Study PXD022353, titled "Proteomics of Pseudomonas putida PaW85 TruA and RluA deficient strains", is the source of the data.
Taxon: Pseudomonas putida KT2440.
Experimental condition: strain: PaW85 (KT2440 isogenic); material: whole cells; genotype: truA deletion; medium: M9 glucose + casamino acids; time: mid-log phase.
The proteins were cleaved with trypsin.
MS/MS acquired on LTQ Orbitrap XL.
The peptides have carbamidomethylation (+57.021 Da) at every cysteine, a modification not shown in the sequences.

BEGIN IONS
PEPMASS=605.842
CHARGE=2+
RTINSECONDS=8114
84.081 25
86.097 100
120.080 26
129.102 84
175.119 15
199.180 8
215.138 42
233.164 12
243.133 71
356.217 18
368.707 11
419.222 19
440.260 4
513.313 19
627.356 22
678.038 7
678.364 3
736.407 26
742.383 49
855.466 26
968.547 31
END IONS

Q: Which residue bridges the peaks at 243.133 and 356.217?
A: The gap is 113.084, which matches leucine or isoleucine (L/I), residue mass 113.084.

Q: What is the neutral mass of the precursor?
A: Taking the proton mass 1.00728 off the m/z and then multiplying by 2 gives 1209.669 Da.

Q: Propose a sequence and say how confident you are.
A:
- LELIDNPQLR: 99%

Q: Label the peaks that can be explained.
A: 86.10 immonium L/I, 175.12 y1, 215.14 a2, 243.13 b2, 356.22 b3, 513.31 y4, 627.36 y5, 742.38 y6, 855.47 y7, 968.55 y8